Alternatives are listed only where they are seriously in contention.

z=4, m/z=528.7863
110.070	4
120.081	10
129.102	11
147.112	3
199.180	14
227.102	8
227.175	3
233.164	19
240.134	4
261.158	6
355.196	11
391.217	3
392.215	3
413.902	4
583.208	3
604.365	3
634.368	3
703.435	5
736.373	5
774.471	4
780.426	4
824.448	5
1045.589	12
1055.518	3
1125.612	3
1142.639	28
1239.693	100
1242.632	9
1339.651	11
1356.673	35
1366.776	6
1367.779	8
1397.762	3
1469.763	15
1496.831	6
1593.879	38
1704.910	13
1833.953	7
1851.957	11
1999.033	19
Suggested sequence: LFEEPEKPPPTGRPPAPPR 99%
Molecular formula: C97H150N26O27
Calculated monoisotopic mass: 2111.1164 Da
Error: -0.1 ppm
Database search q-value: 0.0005
Residues the ladder does not order: P10-R13, P14-R19
Peak annotations: y6 = 634.368; y10 = 1045.589; y11 = 1142.639; y12 = 1239.693; y12^3+ = 413.902; y13 = 1367.779; y14 = 1496.831; y15 = 1593.879; y17 = 1851.957; y18 = 1999.033; b2 = 261.158; y11-NH3 = 1125.612; y16-H2O = 1704.910; y17-H2O = 1833.953; a2 = 233.164; internal EP = 227.102; internal PEK = 355.196; immonium F = 120.081

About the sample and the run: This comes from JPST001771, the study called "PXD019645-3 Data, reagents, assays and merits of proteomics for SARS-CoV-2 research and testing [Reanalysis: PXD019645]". Cell lysates digested, peptides fractionated into many fractions (possibly stable isotope labelled), analysed by LC-MS/MS on an Orbitrap Fusion Lumos; reanalysed with MaxQuant. Recorded for this sample: material: cells. The proteins had been digested by trypsin. The instrument used was Orbitrap Fusion Lumos.